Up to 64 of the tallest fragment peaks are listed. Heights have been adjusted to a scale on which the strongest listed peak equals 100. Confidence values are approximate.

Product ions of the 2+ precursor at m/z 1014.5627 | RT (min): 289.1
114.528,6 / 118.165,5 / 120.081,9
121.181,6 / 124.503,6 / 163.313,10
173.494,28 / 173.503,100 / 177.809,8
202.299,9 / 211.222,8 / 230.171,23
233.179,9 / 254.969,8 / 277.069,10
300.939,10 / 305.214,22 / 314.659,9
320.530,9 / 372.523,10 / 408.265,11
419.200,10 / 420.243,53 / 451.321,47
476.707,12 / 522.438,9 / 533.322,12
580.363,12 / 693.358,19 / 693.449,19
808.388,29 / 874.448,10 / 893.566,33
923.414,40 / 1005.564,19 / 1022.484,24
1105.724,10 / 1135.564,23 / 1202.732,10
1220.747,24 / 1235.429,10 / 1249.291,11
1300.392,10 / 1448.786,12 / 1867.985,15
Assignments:
451.321: y1 +K(+304.21)
580.363: y2 +E
693.449: y3 +L
893.566: y5 +SL
1105.724: y7 +VL
1220.747: y8 +D
420.243: b1 +(+304.21)-D
533.322: b2 +I
693.358: b3 +C(+57.02)
808.388: b4 +N(+0.98)
923.414: b5 +D
1022.484: b6 +V
1135.564: b7 +L
1202.732: y8-H2O
1005.564: precursor-H2O^2
305.214: tag ion
Sequence: (+304.21)-DIC(+57.02)N(+0.98)DVLSLLEK(+304.21) 99%
Modified residues: a TMTpro tag on the N-terminus, carbamidomethylation on C3, deamidation on N4 and a TMTpro tag on K12
Formula: C76[13C]14H152N16[15N]4O29S
Precursor error: +0.1 ppm
Matched intensity: 50%
Backbone bonds with an ion: 10 of 11
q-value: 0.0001
From protein: 14-3-3 protein zeta/delta (Ywhaz, P63101)
Species: Mus musculus
Measured neutral mass: 2027.111 Da
Residues the ladder does not order: S8-L9

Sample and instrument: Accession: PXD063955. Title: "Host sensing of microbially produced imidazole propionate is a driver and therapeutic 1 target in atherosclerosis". Species of origin: Mus musculus. The enzyme used for digestion was trypsin. Instrument: Orbitrap Fusion; fragmentation: HCD.